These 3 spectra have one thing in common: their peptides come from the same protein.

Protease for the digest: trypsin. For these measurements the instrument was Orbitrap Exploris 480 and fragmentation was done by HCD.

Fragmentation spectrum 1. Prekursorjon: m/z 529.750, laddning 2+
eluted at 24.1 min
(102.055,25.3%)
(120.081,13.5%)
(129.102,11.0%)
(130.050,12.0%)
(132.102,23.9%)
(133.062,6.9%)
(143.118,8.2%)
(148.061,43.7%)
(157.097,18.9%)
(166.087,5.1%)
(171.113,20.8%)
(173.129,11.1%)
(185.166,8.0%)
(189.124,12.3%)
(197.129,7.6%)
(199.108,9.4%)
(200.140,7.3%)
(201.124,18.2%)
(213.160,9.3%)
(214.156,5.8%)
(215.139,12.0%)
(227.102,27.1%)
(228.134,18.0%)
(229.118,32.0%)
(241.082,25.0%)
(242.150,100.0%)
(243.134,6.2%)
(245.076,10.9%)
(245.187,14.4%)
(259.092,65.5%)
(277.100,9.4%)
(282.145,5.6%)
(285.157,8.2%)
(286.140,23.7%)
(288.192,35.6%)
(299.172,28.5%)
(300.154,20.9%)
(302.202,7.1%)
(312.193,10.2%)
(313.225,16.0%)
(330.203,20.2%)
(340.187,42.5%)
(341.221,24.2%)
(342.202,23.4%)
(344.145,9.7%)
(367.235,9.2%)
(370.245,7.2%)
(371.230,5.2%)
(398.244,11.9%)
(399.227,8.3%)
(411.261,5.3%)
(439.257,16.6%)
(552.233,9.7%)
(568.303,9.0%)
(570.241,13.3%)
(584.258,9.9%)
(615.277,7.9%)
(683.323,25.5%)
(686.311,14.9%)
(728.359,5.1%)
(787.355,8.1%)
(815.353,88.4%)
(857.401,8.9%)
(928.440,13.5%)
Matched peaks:
mz,ion
148.061,y(1) +E
277.100,y(2) +E
245.076,b(2) +ED
344.145,b(3) +V
570.241,b(5) +PE
683.323,b(6) +I
130.050,y(1)-H2O
259.092,y(2)-H2O
552.233,b(5)-H2O
102.055,a(1)
Candidate: EDVPEIVEE (prob. 0.98)

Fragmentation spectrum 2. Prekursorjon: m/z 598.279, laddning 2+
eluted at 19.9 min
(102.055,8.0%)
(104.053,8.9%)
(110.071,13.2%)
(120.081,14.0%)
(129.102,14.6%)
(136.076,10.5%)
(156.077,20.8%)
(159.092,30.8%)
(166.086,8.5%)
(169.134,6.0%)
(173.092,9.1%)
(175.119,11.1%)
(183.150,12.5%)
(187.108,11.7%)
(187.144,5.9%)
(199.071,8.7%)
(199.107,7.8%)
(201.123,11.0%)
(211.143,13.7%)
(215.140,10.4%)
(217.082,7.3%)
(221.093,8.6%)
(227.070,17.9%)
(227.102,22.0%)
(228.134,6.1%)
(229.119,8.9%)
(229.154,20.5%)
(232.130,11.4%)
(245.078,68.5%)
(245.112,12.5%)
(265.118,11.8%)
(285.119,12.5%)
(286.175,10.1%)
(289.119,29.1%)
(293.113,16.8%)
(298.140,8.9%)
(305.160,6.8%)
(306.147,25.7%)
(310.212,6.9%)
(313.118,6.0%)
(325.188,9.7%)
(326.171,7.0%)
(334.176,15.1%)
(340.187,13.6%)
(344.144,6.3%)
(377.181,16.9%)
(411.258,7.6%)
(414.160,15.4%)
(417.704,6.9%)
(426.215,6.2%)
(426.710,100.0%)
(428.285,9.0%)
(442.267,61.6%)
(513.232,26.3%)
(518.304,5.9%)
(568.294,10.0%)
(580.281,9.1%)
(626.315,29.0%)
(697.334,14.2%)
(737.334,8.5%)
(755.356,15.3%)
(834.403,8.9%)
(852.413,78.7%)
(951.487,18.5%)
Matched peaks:
mz,ion
156.077,y(1) +H
285.119,y(2) +E
414.160,y(3) +E
513.232,y(4) +V
626.315,y(5) +I
755.356,y(6) +E
852.413,y(7) +P
426.710,y(7) 2+
951.487,y(8) +V
245.078,b(2) +ED
344.144,b(3) +V
737.334,y(6)-H2O
834.403,y(7)-H2O
417.704,y(7)-H2O 2+
227.070,b(2)-H2O
102.055,a(1)
217.082,a(2)
199.107,int. PE-CO
201.123,int. VE-CO
227.102,int. PE
229.119,int. VE
326.171,int. VPE
340.187,int. PEI
568.294,int. PEIVE
110.071,H immonium
Candidate: EDVPEIVEEH (prob. 0.99)

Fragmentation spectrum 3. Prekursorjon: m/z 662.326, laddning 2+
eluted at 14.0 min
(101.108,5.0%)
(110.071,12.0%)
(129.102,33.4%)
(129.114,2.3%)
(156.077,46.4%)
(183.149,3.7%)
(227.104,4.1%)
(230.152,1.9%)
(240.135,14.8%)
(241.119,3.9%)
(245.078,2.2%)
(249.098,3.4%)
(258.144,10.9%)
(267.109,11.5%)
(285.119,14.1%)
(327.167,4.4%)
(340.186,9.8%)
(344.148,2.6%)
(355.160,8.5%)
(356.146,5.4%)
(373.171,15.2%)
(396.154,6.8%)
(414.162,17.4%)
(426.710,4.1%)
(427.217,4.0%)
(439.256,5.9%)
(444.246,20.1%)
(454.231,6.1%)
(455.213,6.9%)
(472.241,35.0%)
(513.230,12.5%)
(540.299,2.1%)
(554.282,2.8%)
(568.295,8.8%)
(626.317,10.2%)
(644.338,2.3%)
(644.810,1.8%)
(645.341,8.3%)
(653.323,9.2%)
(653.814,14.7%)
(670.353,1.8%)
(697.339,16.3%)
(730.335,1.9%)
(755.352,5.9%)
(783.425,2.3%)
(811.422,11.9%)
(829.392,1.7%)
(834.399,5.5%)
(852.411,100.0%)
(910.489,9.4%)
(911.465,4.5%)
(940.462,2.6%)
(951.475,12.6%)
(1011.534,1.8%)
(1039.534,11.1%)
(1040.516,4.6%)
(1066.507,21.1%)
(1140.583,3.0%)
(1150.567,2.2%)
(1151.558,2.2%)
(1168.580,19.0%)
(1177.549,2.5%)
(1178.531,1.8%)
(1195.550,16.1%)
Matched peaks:
mz,ion
156.077,y(1) +H
285.119,y(2) +E
414.162,y(3) +E
513.230,y(4) +V
626.317,y(5) +I
755.352,y(6) +E
852.411,y(7) +P
426.710,y(7) 2+
951.475,y(8) +V
1066.507,y(9) +D
1195.550,y(10) +E
258.144,b(2) +KE
373.171,b(3) +D
472.241,b(4) +V
811.422,b(7) +PEI
910.489,b(8) +V
1039.534,b(9) +E
1168.580,b(10) +E
267.109,y(2)-H2O
396.154,y(3)-H2O
834.399,y(7)-H2O
1177.549,y(10)-H2O
240.135,b(2)-H2O
241.119,b(2)-NH3
355.160,b(3)-H2O
356.146,b(3)-NH3
454.231,b(4)-H2O
455.213,b(4)-NH3
1150.567,b(10)-H2O
1151.558,b(10)-NH3
101.108,a(1)
230.152,a(2)
444.246,a(4)
783.425,a(7)
1011.534,a(9)
1140.583,a(10)
653.323,prec-H2O 2+
653.814,prec-NH3 2+
227.104,int. PE
245.078,int. ED
340.186,int. PEI
344.148,int. EDV
439.256,int. VPEI
568.295,int. PEIVE
697.339,int. PEIVEE
110.071,H immonium
Candidate: KEDVPEIVEEH (prob. 0.99)

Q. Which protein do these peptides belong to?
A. NADH-quinone oxidoreductase subunit F (SAMN02745218_01106, A0A1M4XJ69, Desulfofundulus australicus).

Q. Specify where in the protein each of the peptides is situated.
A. KEDVPEIVEEH (101-111), EDVPEIVEE (102-110), EDVPEIVEEH (102-111).

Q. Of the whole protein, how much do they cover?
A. The protein has 626 residues and they cover 11 of them (2%).